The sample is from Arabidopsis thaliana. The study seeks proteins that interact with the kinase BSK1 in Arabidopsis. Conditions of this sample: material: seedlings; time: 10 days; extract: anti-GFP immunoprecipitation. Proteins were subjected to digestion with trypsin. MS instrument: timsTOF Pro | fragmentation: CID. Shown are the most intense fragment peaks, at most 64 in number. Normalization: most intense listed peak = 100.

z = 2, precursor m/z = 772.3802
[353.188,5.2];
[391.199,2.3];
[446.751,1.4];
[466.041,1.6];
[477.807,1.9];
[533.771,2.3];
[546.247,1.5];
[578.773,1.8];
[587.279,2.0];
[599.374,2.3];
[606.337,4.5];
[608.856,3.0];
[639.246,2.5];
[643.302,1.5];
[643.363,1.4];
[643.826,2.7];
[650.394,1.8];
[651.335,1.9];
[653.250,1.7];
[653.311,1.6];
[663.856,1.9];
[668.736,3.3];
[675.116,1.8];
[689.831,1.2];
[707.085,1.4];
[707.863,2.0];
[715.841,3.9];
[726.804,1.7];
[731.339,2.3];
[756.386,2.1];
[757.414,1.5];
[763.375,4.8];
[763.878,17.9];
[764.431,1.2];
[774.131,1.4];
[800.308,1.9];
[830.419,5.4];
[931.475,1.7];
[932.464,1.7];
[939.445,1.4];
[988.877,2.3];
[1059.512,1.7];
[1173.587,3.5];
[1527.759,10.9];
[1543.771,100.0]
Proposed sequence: ELQNQTHSSKESR - 99%
Modifications: none | Calculated monoisotopic mass: 1542.7386 Da | Explained intensity: 68% | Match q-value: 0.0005 | Neutral mass: 1542.746 Da | Stretches of unproven order: L2-Q3, H7-S8, S9-K10, E11-R13
Explained peaks: 391.199 [y3], 606.337 [y5], 830.419 [y7], 931.475 [y8], 1059.512 [y9], 1173.587 [y10], 587.279 [y10++], 707.863 [y12++], 578.773 [y10-NH3++], 353.188 [b3-H2O], 763.375 [precursor-H2O++], 763.878 [precursor-NH3++], 1543.771 [precursor]